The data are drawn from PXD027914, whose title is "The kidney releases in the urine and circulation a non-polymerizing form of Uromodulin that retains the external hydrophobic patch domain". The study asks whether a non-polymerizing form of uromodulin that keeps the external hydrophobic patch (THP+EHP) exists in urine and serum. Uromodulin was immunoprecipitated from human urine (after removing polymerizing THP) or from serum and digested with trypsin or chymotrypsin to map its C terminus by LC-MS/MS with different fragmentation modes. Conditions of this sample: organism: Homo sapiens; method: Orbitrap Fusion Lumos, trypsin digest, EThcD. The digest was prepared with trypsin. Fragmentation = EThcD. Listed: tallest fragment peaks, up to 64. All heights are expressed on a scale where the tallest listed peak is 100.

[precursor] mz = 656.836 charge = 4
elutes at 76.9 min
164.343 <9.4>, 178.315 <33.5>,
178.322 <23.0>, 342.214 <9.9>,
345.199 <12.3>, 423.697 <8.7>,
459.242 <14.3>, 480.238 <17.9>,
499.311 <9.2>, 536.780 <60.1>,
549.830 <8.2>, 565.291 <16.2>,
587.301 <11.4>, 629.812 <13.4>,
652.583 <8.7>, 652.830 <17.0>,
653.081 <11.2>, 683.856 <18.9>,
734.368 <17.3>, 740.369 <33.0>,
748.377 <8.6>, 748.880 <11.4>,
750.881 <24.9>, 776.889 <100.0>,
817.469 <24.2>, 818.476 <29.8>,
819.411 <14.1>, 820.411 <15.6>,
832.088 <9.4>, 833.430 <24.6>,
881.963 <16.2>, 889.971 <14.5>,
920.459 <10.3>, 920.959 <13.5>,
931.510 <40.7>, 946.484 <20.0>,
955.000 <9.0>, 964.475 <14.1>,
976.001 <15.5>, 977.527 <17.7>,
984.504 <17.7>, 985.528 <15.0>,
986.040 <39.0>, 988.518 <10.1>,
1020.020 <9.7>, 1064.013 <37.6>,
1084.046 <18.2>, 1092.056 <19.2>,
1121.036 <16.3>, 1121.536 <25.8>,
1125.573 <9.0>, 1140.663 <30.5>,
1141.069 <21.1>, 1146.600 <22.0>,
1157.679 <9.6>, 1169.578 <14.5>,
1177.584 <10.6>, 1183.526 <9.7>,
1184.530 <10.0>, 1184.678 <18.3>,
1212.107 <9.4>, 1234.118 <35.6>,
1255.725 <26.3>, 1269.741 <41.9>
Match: NRGNQFELIGEPQHTTSAENLLR, probability 99%
Formula: C111H178N36O38 | Explained intensity: 62% | Order not fixed by the main ion series: P12-Q13, S17-E19
Explained peaks:
y12++	683.856
y13++	748.377
y14++	776.889
y15++	833.430
y16++	889.971
y19++	1092.056
y21++	1177.584
z4	499.311
z9	988.518
z10	1125.573
z13++	740.369
z16++	881.963
z17++	946.484
z18++	1020.020
z19++	1084.046
z20++	1141.069
z21++	1169.578
z22+++	832.088
b7++	423.697
b8++	480.238
b9++	536.780
b10++	565.291
b11++	629.812
c3	345.199
c4	459.242
c5	587.301
c6	734.368
c10	1146.600
c13++	750.881
c14++	819.411
c16++	920.459
c19++	1064.013
c20++	1121.036
c22++	1234.118
precursor-NH3++++	652.583
precursor-NH3++++ isotope	652.830
precursor-NH3++++ 2nd isotope	653.081
y13++ isotope	748.880
c16++ isotope	920.959
c20++ isotope	1121.536